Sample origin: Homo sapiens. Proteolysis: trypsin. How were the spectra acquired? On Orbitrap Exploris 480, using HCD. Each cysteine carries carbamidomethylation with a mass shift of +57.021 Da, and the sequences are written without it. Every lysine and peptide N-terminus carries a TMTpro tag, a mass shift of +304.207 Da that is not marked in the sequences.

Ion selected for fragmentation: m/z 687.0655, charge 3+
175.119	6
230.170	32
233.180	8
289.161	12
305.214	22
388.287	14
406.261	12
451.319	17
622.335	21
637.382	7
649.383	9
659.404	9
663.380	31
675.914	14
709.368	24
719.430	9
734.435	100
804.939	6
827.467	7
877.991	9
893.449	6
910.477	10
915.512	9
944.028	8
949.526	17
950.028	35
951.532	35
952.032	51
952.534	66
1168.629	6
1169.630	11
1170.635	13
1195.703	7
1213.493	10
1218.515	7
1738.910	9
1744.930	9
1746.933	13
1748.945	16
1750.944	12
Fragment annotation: 451.319 (y1); 637.382 (y3); 734.435 (y4); 675.914 (y7²⁺); 719.430 (y8²⁺); 827.467 (y10²⁺); 406.261 (b1); 622.335 (b3); 709.368 (b4); 893.449 (b6); 663.380 (b7²⁺); 804.939 (b10²⁺); 305.214 (whole tag)
Ranked matches:
1. TSESPSKPGEK (99%)
PTMs: only the fixed ones
Elemental formula: C71[13C]21H154N16[15N]6O29
Theoretical neutral mass: 2058.1779 Da
Precursor mass error: -1.6 ppm
Share of listed intensity explained: 38%
Backbone bonds with an ion: 7 of 10
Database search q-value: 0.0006
Protein: Isoform 5 of Calpastatin (CAST, P20810-5)
Protein positions: 31-41
Organism: Homo sapiens